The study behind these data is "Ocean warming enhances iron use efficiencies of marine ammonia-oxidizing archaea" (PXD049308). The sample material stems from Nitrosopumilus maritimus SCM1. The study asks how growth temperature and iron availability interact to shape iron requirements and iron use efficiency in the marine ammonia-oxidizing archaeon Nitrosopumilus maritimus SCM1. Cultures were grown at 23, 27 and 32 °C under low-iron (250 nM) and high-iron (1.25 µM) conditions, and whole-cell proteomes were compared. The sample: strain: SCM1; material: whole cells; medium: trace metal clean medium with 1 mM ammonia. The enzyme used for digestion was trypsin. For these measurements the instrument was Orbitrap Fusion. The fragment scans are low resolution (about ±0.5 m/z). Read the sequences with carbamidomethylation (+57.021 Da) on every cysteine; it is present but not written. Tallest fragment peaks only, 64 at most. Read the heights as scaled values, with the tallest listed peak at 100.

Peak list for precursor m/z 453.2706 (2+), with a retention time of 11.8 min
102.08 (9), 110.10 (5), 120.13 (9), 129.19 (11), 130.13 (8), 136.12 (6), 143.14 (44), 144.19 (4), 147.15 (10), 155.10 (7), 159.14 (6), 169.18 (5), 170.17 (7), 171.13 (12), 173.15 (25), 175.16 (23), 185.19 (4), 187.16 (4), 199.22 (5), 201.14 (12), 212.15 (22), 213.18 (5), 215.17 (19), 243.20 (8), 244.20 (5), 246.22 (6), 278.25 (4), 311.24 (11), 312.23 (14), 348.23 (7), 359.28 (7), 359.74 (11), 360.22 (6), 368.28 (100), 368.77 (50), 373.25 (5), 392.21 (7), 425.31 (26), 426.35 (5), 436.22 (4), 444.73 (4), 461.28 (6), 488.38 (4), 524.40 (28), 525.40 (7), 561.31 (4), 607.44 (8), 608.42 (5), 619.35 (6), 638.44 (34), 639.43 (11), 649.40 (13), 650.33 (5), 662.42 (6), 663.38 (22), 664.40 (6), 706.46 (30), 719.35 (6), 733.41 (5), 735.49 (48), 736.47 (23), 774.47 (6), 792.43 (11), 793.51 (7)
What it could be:
1. GIPNVIHR	99%
Modifications: none
Calculated monoisotopic mass: 904.5243 Da
Explained intensity: 45%
Bond coverage: 6 of 7
Taxon: Nitrosopumilus maritimus
Neutral mass: 904.527 Da
Labelled peaks: 110.10: imm(H), 143.14: a2, 171.13: b2, 175.16: y1, 312.23: y2, 368.28: y6 2+, 425.31: y3, 426.35: y3 isotope, 524.40: y4, 525.40: y4 isotope, 638.44: y5, 639.43: y5 isotope, 735.49: y6, 736.47: y6 isotope